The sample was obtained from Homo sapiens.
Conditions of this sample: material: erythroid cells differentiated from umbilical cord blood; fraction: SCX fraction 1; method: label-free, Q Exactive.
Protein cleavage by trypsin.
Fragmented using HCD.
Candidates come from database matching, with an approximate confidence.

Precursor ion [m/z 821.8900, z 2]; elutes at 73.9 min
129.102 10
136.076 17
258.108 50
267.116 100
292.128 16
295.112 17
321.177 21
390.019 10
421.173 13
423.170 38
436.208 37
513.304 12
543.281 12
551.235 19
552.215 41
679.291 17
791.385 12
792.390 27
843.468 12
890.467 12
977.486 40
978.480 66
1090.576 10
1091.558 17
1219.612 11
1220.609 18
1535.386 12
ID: MYQEISVLQDN[Deamidated]SSK (prob. 90%)
Modified residues: deamidation on N11
Chemical formula: C69H111N17O27S
Monoisotopic mass: 1641.7556 Da
Error: +6.0 ppm
From protein: Hemogen (HEMGN, Q9BXL5)
Residues: 176-189
Protein's organism: Homo sapiens
Measured neutral mass: 1641.765 Da
Peak assignments: 129.102 y1-H2O, 136.076 imm. Y, 258.108 internal QE, 267.116 a2, 292.128 internal YQ, 295.112 b2, 321.177 y3, 421.173 internal YQE, 423.170 b3, 436.208 y4, 551.235 y5, 552.215 b4, 679.291 y6, 978.480 y9, 1091.558 y10, 1220.609 y11